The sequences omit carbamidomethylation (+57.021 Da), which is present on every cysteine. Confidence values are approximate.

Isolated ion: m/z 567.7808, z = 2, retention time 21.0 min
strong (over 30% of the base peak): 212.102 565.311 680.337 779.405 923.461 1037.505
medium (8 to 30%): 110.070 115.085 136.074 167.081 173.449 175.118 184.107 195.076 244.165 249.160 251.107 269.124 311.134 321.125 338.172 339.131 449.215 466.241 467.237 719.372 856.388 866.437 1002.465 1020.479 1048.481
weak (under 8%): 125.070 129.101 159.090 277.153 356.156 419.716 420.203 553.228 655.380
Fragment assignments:
mz,ion
175.12,y1
466.24,y3
565.31,y4
680.34,y5
779.41,y6
866.44,y7
923.46,y8
1037.51,y9
212.10,b2
269.12,b3
356.16,b4
449.22,y3-NH3
1020.48,y9-NH3
195.08,b2-NH3
339.13,b4-NH3
553.23,b6-NH3
184.11,a2
136.07,immonium Y
Match: PNGSVDVQYR 99%
Calculated monoisotopic mass: 1133.5465 Da
Precursor error: +0.5 ppm
Share of listed intensity explained: 71%
Backbone bonds with an ion: 8 of 9
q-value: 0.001
Protein: Major outer membrane protein (HMPREF0397_1003, D5RCR8)
Location: 56-65
Organism: Fusobacterium nucleatum
Precursor neutral mass: 1133.547 Da
Residues whose order the peaks leave open: Q8-Y9

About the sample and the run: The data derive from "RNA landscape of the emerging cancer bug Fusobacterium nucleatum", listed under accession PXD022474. The sample material stems from Fusobacterium nucleatum subsp. nucleatum ATCC 23726. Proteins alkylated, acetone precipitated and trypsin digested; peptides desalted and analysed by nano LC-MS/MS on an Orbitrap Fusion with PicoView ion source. The sample: strain: ATCC 23726. Proteolysis was carried out with trypsin. Fragmentation was carried out by HCD, with Orbitrap Fusion as the instrument.